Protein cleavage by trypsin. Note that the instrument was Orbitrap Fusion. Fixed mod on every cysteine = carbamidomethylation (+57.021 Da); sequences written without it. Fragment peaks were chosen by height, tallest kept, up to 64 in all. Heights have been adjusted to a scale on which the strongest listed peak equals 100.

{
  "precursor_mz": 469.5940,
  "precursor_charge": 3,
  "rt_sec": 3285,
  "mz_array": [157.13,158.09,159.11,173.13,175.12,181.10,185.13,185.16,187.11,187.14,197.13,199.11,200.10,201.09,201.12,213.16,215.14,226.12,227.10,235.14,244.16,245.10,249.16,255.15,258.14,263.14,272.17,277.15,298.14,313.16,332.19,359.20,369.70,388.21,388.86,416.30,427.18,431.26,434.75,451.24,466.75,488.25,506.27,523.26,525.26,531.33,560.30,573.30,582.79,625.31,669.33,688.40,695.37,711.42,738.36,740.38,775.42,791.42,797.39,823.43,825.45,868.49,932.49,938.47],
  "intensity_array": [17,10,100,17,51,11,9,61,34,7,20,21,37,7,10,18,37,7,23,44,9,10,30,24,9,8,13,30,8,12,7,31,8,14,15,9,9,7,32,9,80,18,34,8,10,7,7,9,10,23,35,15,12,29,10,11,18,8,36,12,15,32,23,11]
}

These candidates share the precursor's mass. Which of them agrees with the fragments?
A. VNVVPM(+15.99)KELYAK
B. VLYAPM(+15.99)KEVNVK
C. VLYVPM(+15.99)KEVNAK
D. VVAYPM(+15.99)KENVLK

(C)
The matched b and y ions number 0 for A, 1 for B, 7 for C and 0 for D.

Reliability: 99%
Explained peaks: 466.75 is y8^2+ | 185.16 is a2 | 868.49 is y8-CH4SO | 434.75 is y8-CH4SO^2+ | 932.49 is y8 | 213.16 is b2 | 688.40 is y6 | 201.12 is y2-NH3 | 560.30 is y5 | 431.26 is y4 | 332.19 is y3
Likely also present: SVAAGMNPM(+15.99)DLKR, 3+, precursor 469.24. Ions: 175.12 is y1 | 187.11 is b2 | 258.14 is b3 | 416.30 is y3 | 531.33 is y4 | 775.42 is y6